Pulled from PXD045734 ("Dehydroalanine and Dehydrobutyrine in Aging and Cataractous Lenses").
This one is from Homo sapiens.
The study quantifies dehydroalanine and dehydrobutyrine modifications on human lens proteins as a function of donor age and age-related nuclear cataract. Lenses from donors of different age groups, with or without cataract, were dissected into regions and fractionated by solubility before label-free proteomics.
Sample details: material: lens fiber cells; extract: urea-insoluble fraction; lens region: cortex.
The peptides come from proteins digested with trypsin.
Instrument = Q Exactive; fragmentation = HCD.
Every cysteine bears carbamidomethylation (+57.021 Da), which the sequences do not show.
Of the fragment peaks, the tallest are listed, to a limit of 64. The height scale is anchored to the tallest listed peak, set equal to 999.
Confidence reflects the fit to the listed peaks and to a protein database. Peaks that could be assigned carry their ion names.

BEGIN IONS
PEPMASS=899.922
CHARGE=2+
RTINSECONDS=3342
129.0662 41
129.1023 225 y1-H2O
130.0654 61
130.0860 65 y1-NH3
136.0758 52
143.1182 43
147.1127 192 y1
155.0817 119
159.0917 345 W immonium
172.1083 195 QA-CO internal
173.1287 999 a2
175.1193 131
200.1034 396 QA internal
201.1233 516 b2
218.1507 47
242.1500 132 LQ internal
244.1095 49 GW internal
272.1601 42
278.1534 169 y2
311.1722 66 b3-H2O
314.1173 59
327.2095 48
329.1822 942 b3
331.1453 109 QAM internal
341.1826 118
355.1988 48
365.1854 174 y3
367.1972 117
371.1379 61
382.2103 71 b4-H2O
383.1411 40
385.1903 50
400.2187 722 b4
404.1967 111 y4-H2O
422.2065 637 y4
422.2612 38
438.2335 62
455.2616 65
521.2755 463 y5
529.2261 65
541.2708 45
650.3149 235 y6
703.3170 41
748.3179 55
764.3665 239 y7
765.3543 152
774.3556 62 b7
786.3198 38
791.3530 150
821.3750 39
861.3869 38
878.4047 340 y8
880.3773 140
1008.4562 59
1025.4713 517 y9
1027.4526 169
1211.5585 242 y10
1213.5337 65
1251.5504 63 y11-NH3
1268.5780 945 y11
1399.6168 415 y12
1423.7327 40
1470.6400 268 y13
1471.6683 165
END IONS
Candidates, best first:
* SLQAMGWFNNEVGSMK - 99%
Calculated mass: 1797.8178 Da | Bonds covered: 14 of 15 | Protein's organism: Homo sapiens | Measured neutral mass: 1797.829 Da | Termini: one end was not made by the enzyme